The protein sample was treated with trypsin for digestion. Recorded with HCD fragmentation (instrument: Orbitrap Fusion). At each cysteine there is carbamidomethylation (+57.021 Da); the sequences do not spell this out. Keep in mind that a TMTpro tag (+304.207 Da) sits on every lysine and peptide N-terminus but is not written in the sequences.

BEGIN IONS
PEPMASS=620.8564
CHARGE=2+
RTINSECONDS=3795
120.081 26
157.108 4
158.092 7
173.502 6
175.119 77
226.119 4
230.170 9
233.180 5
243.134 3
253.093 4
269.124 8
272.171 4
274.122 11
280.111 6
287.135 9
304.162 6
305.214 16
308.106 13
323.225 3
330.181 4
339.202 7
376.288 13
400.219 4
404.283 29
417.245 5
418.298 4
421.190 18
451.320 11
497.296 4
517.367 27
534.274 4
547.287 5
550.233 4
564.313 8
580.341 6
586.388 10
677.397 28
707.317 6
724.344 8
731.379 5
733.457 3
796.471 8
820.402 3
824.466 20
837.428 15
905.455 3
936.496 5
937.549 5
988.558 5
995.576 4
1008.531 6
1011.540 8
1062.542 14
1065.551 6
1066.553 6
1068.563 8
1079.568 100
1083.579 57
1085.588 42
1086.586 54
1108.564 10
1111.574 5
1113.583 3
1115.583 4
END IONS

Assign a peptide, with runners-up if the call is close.
- VICFIER [99%]

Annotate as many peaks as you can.
175.12 [y1], 304.16 [y2], 417.25 [y3], 564.31 [y4], 724.34 [y5], 837.43 [y6], 404.28 [b1], 517.37 [b2], 677.40 [b3], 824.47 [b4], 937.55 [b5], 157.11 [y1-H2O], 158.09 [y1-NH3], 287.14 [y2-NH3], 400.22 [y3-NH3], 547.29 [y4-NH3], 707.32 [y5-NH3], 820.40 [y6-NH3], 376.29 [a1], 796.47 [a4], 421.19 [int(ICF)], 534.27 [int(ICFI)], 550.23 [int(CFIE)], 120.08 [imm. F], 305.21 [tag ion]

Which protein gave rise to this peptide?
Protocadherin 9 (Pcdh9, A0A8I5ZK96), residues 399 to 405.

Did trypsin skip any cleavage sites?
Missed sites: 0.

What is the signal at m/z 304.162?
Identity of m/z 304.162: y2 - the last 2 residues (ER), charge 1+.